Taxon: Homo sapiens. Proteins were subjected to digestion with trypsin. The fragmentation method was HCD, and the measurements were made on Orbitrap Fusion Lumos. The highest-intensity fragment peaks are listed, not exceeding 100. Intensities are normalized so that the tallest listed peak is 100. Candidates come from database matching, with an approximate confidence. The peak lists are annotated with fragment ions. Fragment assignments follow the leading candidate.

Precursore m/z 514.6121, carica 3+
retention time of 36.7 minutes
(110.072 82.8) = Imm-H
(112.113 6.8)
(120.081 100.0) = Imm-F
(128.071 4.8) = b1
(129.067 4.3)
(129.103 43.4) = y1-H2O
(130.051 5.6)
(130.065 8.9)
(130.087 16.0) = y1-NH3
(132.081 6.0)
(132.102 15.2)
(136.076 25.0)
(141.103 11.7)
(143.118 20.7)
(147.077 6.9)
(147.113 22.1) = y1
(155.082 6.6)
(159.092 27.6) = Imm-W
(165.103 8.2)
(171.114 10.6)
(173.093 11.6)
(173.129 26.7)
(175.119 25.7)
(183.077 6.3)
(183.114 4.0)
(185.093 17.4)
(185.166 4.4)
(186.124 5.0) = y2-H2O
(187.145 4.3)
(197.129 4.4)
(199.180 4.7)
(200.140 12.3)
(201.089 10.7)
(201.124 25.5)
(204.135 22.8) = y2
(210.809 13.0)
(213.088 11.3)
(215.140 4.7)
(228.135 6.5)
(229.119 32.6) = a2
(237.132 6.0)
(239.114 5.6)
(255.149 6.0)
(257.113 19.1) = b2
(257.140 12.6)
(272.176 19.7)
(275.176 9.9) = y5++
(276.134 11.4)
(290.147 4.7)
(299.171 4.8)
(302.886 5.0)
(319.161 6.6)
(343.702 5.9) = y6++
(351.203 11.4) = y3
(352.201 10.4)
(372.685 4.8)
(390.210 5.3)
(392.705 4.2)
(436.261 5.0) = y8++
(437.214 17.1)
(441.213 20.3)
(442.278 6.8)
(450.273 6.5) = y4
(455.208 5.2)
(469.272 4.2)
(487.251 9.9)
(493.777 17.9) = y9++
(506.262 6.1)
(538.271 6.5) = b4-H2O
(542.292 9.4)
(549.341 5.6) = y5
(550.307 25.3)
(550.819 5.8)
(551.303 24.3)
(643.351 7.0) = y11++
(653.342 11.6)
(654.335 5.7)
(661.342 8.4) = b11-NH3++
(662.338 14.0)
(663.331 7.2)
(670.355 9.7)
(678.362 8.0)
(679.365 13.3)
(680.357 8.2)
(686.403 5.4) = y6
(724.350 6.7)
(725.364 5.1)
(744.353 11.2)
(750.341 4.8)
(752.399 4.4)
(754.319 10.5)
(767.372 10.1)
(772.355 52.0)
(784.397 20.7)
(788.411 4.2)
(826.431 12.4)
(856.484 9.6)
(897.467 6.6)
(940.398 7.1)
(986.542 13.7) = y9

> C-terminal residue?
K, lysine.

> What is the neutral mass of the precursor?
Take the m/z, subtract 1.00728, multiply what remains by 3, and you get 1540.814 Da.

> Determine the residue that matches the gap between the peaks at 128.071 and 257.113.
The gap amounts to 129.042; the matching residue is glutamate (E) at residue mass 129.043.

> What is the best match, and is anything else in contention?
1. (+26.02)-TEWLDGKHVVFGK, probability 0.85